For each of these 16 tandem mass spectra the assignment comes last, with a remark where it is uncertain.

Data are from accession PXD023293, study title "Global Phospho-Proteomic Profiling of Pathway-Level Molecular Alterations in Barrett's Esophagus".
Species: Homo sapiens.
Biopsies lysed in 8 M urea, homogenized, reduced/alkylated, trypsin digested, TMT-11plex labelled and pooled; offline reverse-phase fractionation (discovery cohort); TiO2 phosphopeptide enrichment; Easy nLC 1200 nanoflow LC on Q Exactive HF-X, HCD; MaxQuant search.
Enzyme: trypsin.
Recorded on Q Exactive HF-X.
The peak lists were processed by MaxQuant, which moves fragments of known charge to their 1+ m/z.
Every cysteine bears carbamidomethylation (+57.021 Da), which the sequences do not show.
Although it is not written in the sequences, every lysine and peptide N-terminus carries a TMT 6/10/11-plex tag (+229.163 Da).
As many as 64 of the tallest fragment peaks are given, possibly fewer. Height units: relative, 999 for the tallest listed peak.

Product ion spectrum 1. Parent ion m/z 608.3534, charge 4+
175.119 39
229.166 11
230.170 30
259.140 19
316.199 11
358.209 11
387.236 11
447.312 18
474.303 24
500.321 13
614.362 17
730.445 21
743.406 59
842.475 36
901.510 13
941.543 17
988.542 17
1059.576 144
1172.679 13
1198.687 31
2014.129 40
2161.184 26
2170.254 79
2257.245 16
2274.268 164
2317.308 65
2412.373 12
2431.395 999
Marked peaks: 2170.254 = b13; 230.170 = intact tag
ID: EQSTGQKRPLKNDEL
Estimated confidence: 60%
Alternative assignments: other (40%)

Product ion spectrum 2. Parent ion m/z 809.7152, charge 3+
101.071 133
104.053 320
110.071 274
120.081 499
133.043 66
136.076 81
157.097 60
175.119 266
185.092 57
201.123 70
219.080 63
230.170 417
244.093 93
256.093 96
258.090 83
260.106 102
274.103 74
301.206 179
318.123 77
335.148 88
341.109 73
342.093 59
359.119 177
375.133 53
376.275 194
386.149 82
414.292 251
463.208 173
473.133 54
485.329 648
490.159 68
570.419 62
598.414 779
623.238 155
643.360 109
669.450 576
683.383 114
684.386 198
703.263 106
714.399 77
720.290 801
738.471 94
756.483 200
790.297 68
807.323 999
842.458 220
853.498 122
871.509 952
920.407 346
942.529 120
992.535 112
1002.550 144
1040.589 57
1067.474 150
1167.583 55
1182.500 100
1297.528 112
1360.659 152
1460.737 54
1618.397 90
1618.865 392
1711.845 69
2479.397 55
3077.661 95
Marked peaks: 175.119 = y1 +R; 335.148 = y2 +C; 463.208 = y4 +GA; 623.238 = y5 +C; 720.290 = y6 +P; 807.323 = y7 +S; 920.407 = y8 +I; 1067.474 = y9 +F; 1182.500 = y10 +D; 1297.528 = y11 +D; 301.206 = b1 +A; 414.292 = b2 +I; 485.329 = b3 +A; 598.414 = b4 +I; 669.450 = b5 +A; 756.483 = b6 +S; 871.509 = b7 +D; 1002.550 = b8 +M; 1360.659 = b11 +QDD; 318.123 = y2-NH3; 703.263 = y6-NH3; 790.297 = y7-NH3; 738.471 = b6-H2O; 853.498 = b7-H2O; 570.419 = a4; 157.097 = internal SP-CO; 185.092 = internal SP; 201.123 = internal IS; 244.093 = internal QD; 256.093 = internal ASD-H2O; 258.090 = internal PC; 260.106 = internal MQ; 274.103 = internal ASD; 359.119 = internal QDD; 375.133 = internal DMQ; 386.149 = internal PCGA; 490.159 = internal DMQD; 101.071 = imm. Q; 104.053 = imm. M; 120.081 = imm. F; 133.043 = imm. C(cam); 230.170 = intact tag
ID: AIAIASDMQDDFISPCGACR
Estimated confidence: 99%
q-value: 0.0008; Species: Homo sapiens

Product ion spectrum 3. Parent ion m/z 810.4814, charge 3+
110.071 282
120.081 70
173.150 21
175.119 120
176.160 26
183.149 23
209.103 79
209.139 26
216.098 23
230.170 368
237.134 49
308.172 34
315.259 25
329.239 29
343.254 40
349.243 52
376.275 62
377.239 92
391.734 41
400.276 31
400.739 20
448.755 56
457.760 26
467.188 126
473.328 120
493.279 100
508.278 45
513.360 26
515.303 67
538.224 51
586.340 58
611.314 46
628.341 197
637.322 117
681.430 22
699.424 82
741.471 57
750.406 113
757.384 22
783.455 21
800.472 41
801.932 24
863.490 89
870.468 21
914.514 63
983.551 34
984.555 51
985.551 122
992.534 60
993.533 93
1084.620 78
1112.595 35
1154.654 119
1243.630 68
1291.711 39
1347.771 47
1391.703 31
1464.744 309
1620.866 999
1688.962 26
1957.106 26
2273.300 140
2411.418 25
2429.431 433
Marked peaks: 376.275 = y1 +K; 473.328 = y2 +P; 1347.771 = y7; 1688.962 = y10 +LLD; 343.254 = b1 +L; 400.276 = b2 +G; 513.360 = b3 +I; 741.471 = b5 +LD; 1957.106 = b13; 315.259 = a1; 2429.431 = precursor; 230.170 = intact tag
ID: LGILDLLDEECKVPK
Estimated confidence: 90%
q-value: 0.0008; Species: Homo sapiens

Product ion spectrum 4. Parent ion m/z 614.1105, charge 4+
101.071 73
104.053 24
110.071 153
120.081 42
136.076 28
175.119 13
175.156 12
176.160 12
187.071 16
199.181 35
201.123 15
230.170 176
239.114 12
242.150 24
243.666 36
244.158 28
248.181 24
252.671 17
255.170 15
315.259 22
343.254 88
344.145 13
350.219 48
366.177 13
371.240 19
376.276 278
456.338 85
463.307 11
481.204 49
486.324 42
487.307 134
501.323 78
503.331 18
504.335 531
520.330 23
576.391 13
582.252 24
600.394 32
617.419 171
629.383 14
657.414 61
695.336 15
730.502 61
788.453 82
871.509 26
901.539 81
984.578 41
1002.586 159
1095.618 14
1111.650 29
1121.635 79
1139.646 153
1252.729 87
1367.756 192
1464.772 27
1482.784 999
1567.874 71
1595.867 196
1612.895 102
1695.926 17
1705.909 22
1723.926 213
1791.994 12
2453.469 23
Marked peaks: 376.276 = y1 +K; 504.335 = y2 +Q; 252.671 = y2++; 617.419 = y3 +I; 730.502 = y4 +L; 486.324 = y6++ +LQ; 501.323 = b3 +TGL; 600.394 = b4 +V; 657.414 = b5 +G; 788.453 = b6 +M; 901.539 = b7 +L; 1002.586 = b8 +T; 1139.646 = b9 +H; 1252.729 = b10 +L; 1367.756 = b11 +D; 1482.784 = b12 +D; 1595.867 = b13 +L; 1723.926 = b14 +Q; 487.307 = y2-NH3; 244.158 = y2-NH3++; 984.578 = b8-H2O; 1121.635 = b9-H2O; 1464.772 = b12-H2O; 1705.909 = b14-H2O; 1111.650 = a9; 1567.874 = a13; 1695.926 = a14; 239.114 = internal TH; 242.150 = internal LQ; 344.145 = internal LDD; 366.177 = internal HLD; 481.204 = internal HLDD; 101.071 = imm. Q; 104.053 = imm. M; 110.071 = imm. H; 230.170 = intact tag
ID: TGLVGMLTHLDDLQLIQK
Estimated confidence: 99%
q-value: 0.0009; Species: Homo sapiens

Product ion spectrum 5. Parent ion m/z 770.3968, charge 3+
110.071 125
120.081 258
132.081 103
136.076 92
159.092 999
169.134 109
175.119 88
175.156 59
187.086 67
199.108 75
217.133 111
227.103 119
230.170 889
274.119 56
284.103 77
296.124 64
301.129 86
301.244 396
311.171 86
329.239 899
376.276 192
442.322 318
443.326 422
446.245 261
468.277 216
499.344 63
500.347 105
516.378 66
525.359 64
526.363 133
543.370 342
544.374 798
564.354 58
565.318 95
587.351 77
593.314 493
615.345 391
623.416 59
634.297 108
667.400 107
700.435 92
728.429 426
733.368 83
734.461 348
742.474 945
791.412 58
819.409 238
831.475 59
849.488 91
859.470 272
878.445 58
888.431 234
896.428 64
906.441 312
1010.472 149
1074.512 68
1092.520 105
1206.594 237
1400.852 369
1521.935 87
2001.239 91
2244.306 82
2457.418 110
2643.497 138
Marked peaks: 175.119 = y1 +R; 634.297 = y5; 733.368 = y6 +V; 896.428 = y7 +Y; 1010.472 = y8 +N; 1206.594 = y10 +PV; 468.277 = b2 +TH; 615.345 = b3 +F; 728.429 = b4 +L; 859.470 = b5 +M; 1092.520 = y9-NH3; 587.351 = a3; 700.435 = a4; 831.475 = a5; 110.071 = imm. H; 120.081 = imm. F; 136.076 = imm. Y; 230.170 = intact tag
ID: THFLMPFPVNYVGECIR
Estimated confidence: 99%
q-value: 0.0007; Species: Homo sapiens

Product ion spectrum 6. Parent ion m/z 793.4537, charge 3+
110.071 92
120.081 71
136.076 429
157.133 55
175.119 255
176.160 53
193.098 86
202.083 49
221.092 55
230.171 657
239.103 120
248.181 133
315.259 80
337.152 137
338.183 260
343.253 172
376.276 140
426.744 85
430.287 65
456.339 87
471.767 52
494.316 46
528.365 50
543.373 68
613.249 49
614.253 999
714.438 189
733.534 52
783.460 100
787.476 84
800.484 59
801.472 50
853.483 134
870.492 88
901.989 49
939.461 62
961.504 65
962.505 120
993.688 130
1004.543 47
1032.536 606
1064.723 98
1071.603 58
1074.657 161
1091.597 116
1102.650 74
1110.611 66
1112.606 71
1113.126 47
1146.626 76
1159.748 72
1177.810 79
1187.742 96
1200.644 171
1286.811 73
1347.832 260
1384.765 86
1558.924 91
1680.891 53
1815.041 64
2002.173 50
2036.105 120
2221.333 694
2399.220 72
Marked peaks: 175.119 = y1 +R; 1680.891 = y11; 2036.105 = y14 +LIE; 343.253 = b1 +L; 456.339 = b2 +L; 528.365 = b5++ +IEK; 1347.832 = b7 +YE; 1558.924 = b9 +PN; 1815.041 = b11 +QQ; 714.438 = b8-NH3++; 315.259 = a1; 120.081 = imm. F; 136.076 = imm. Y; 230.171 = intact tag
ID: LLIEKYEPNQQFLER
Estimated confidence: 99%
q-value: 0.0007; Species: Homo sapiens

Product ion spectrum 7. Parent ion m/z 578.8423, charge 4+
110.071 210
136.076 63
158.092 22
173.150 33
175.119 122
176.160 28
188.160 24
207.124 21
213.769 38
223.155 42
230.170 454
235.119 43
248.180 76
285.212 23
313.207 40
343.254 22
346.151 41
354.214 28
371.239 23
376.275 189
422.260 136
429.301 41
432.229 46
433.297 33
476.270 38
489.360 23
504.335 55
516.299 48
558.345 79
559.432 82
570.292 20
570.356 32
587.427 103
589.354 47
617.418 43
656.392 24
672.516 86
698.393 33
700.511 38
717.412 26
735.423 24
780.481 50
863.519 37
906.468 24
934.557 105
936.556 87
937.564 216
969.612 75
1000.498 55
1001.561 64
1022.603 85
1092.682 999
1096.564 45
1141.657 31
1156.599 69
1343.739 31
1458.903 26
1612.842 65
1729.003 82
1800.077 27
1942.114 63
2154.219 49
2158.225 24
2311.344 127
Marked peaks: 175.119 = y1 +R; 371.239 = y3 +PV; 698.393 = y7; 1343.739 = y10 +KCQ; 1612.842 = y13 +PGD; 587.427 = b1 +K; 700.511 = b2 +I; 969.612 = b5 +PGD; 1729.003 = b10; 1942.114 = b12 +VN; 158.092 = y1-NH3; 354.214 = y3-NH3; 559.432 = a1; 672.516 = a2; 230.170 = intact tag
ID: KIPGDKCQGGVNPVR
Estimated confidence: 99%
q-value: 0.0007; Species: Homo sapiens

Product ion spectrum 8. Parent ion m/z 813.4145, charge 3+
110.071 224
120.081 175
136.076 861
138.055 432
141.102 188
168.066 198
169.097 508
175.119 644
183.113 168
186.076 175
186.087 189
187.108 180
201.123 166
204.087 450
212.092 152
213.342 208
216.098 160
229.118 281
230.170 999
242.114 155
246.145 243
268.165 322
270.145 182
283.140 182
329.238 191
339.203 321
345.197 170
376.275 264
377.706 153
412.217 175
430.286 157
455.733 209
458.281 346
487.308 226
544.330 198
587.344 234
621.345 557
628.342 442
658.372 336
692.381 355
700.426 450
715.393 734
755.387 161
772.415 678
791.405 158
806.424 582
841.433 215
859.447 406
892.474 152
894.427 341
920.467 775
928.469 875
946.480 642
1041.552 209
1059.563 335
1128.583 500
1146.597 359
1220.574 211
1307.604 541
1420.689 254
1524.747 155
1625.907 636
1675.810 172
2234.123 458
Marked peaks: 246.145 = y2 +NL; 329.238 = b1 +V; 487.308 = b3 +SA; 544.330 = b4 +G; 658.372 = b5 +N; 715.393 = b6 +G; 772.415 = b7 +G; 859.447 = b8 +S; 946.480 = b9 +S; 1059.563 = b10 +L; 1146.597 = b11 +S; 1524.747 = b14 +YTN; 229.118 = y2-NH3; 755.387 = b7-NH3; 841.433 = b8-H2O; 928.469 = b9-H2O; 1041.552 = b10-H2O; 1128.583 = b11-H2O; 1675.810 = b16-NH3; 216.098 = internal SAG; 268.165 = internal PAV; 283.140 = internal NPA; 339.203 = internal PAVA; 136.076 = imm. Y; 230.170 = intact tag
ID: VSAGNGGSSLSYTNPAVAATSANL
Estimated confidence: 99%
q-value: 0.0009; Species: Homo sapiens

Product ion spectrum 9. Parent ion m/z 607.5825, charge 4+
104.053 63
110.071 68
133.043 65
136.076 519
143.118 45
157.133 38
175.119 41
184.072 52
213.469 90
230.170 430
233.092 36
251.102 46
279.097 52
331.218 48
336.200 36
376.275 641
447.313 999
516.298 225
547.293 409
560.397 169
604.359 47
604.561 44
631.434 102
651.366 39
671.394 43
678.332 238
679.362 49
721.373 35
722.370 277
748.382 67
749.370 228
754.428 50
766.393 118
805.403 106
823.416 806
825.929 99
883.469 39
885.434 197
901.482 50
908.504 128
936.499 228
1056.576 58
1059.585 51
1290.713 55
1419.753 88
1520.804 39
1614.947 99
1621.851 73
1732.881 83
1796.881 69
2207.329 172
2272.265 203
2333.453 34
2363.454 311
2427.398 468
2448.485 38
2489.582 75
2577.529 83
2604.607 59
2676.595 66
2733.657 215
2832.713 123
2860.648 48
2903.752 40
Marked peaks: 376.275 = y1 +K; 447.313 = y2 +A; 560.397 = y3 +L; 631.434 = y4 +A; 331.218 = b1 +T; 547.293 = b3 +TD; 678.332 = b4 +M; 749.370 = b5 +A; 1290.713 = b8 +PSK; 1419.753 = b9 +E; 1520.804 = b10 +T; 1796.881 = b12 +EM(ox); 1614.947 = y11-CH4SO; 1732.881 = b12-CH4SO; 721.373 = a5; 671.394 = internal PSKE; 901.482 = internal PSKETE; 104.053 = imm. M; 230.170 = intact tag
ID: TTDMAPSKETEM(ox)ALAK
Estimated confidence: 99%
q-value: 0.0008; Species: Homo sapiens

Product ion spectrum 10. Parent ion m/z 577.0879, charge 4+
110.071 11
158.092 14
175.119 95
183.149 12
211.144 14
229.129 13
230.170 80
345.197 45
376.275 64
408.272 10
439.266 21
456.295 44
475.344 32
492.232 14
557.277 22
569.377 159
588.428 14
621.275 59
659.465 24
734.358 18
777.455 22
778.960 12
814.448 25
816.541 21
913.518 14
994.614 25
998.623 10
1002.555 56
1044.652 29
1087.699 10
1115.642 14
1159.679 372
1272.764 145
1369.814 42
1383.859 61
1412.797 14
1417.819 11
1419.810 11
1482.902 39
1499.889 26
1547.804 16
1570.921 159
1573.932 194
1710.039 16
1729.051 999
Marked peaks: 376.275 = y1 +K; 475.344 = y2 +V; 588.428 = y3 +L; 659.465 = y4 +A; 345.197 = b1 +D; 492.232 = b2 +M(ox); 621.275 = b3 +E; 734.358 = b4 +L; 1547.804 = b9; 557.277 = b3-CH4SO; 230.170 = intact tag
ID: DM(ox)ELPTEKEVALVK
Estimated confidence: 90%
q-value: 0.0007; Species: Homo sapiens

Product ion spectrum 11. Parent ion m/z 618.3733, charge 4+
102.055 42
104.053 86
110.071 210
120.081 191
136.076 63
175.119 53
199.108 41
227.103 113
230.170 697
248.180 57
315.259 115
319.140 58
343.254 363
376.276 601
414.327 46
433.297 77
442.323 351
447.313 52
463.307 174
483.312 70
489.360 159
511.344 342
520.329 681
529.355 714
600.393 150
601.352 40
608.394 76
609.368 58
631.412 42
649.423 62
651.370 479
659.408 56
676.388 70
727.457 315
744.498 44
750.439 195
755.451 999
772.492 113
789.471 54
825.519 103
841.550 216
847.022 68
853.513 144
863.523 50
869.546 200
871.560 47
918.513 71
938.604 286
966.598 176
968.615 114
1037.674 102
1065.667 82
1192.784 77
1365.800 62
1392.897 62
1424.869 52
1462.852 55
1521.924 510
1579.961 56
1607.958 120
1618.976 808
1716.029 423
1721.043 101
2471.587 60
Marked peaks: 376.276 = y1 +K; 463.307 = y2 +S; 520.329 = y3 +G; 651.370 = y4 +M; 750.439 = y5 +V; 863.523 = y6 +L; 1424.869 = y9 +KGF; 1521.924 = y10 +P; 1618.976 = y11 +P; 1716.029 = y12 +P; 343.254 = b1 +L; 442.323 = b2 +V; 529.355 = b3 +S; 755.451 = b5 +PE; 1607.958 = b11; 1721.043 = b12 +L; 511.344 = b3-H2O; 608.394 = b4-H2O; 315.259 = a1; 414.327 = a2; 727.457 = a5; 1579.961 = a11; 199.108 = internal PE-CO; 227.103 = internal PE; 649.423 = internal PPPK; 659.408 = internal PKGF; 772.492 = internal PKGFL; 853.513 = internal PPPKGF; 869.546 = internal PPKGFL; 871.560 = internal PKGFLV; 102.055 = imm. E; 104.053 = imm. M; 120.081 = imm. F; 230.170 = intact tag
ID: LVSPEPPPKGFLVMGSK
Estimated confidence: 99%
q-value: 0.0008; Species: Homo sapiens

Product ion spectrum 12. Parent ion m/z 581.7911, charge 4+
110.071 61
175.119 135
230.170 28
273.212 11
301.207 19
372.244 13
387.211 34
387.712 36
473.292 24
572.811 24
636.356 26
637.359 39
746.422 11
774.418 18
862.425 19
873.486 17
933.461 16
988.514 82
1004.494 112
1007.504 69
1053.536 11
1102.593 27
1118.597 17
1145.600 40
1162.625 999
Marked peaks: 175.119 = y1 +R; 110.071 = imm. H; 230.170 = intact tag
ID: ESLSTHTSPSQSPNSVHGSR
Estimated confidence: 60%
Alternative assignments: other (40%)

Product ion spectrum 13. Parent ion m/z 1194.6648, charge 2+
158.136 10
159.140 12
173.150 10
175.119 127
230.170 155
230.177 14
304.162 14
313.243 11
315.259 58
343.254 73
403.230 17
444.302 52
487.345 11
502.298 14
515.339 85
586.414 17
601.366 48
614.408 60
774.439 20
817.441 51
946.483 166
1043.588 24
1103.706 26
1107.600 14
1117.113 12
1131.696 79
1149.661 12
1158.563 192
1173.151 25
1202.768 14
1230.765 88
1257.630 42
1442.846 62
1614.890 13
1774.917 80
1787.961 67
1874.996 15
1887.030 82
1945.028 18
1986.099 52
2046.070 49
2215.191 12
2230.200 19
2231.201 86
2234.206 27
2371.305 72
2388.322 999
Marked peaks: 175.119 = y1 +R; 304.162 = y2 +E; 403.230 = y3 +V; 502.298 = y4 +V; 601.366 = y5 +V; 817.441 = y7 +SE; 946.483 = y8 +E; 1158.563 = y10 +PD; 1257.630 = y11 +V; 1614.890 = y12 +K; 1774.917 = y13 +C; 1945.028 = y15 +AV; 2046.070 = y16 +T; 343.254 = b1 +I; 444.302 = b2 +T; 515.339 = b3 +A; 614.408 = b4 +V; 774.439 = b5 +C; 1131.696 = b6 +K; 1230.765 = b7 +V; 1442.846 = b9 +PD; 1787.961 = b12 +ESE; 1887.030 = b13 +V; 1986.099 = b14 +V; 1107.600 = b16++ +VE; 315.259 = a1; 487.345 = a3; 586.414 = a4; 1103.706 = a6; 1202.768 = a7; 2388.322 = precursor; 230.170 = intact tag
ID: ITAVCKVPDESEVVVER
Estimated confidence: 99%
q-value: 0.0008; Species: Homo sapiens

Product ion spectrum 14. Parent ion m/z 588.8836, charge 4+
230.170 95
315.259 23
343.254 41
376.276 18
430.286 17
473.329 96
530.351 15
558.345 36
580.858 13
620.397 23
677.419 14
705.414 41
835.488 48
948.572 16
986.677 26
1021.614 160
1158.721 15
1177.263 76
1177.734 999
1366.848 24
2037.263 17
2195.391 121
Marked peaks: 376.276 = y1 +K; 473.329 = y2 +P; 530.351 = y3 +G; 986.677 = y5 +VK; 1366.848 = b9; 230.170 = intact tag
ID: VALKGPQVDVKGPK
Estimated confidence: 90%
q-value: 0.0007; Species: Homo sapiens

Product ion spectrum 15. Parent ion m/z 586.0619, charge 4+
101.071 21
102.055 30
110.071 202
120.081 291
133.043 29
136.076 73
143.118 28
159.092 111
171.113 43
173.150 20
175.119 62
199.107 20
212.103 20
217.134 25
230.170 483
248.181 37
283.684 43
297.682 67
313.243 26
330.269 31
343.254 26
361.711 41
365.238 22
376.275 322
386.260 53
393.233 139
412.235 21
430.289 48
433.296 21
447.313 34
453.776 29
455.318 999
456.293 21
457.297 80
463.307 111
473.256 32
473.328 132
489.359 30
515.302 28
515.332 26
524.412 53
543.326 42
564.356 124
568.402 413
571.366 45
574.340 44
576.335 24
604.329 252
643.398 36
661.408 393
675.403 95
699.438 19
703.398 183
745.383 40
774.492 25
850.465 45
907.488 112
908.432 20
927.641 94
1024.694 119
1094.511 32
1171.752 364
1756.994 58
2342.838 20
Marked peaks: 376.275 = y1 +K; 463.307 = y2 +S; 564.356 = y3 +T; 661.408 = y4 +P; 774.492 = y5 +L; 393.233 = b1 +Y; 604.329 = b3 +PN; 703.398 = b4 +V; 850.465 = b5 +F; 907.488 = b6 +G; 643.398 = y4-H2O; 365.238 = a1; 576.335 = a3; 675.403 = a4; 120.081 = imm. F; 133.043 = imm. C(cam); 136.076 = imm. Y; 230.170 = intact tag
ID: YPNVFGIGDCTNLPTSK
Estimated confidence: 99%
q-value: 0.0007; Species: Homo sapiens

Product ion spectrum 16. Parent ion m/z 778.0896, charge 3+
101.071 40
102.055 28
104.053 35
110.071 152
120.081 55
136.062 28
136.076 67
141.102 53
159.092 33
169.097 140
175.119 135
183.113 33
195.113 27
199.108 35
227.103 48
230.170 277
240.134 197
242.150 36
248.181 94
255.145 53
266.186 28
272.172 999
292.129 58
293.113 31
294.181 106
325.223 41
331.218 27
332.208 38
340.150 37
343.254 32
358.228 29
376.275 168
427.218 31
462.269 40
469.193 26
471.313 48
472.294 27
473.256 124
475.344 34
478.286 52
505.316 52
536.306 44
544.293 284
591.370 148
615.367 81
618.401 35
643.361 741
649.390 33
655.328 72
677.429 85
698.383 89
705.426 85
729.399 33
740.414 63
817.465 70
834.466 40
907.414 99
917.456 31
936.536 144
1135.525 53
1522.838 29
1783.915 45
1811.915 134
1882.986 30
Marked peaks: 175.119 = y1 +R; 272.172 = y2 +P; 698.383 = y6; 358.228 = b1 +Q; 473.256 = b2 +D; 544.293 = b3 +A; 643.361 = b4 +V; 740.414 = b5 +P; 936.536 = b7 +PV; 255.145 = y2-NH3; 615.367 = a4; 141.102 = internal PA-CO; 169.097 = internal PA; 195.113 = internal PP; 199.108 = internal PT; 240.134 = internal PAA; 242.150 = internal LQ; 294.181 = internal VPP; 427.218 = internal PTLD; 462.269 = internal PPVPA; 101.071 = imm. Q; 104.053 = imm. M; 230.170 = intact tag
ID: QDAVPPVPAALQSMPTLDPR
Estimated confidence: 90%
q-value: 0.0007; Species: Homo sapiens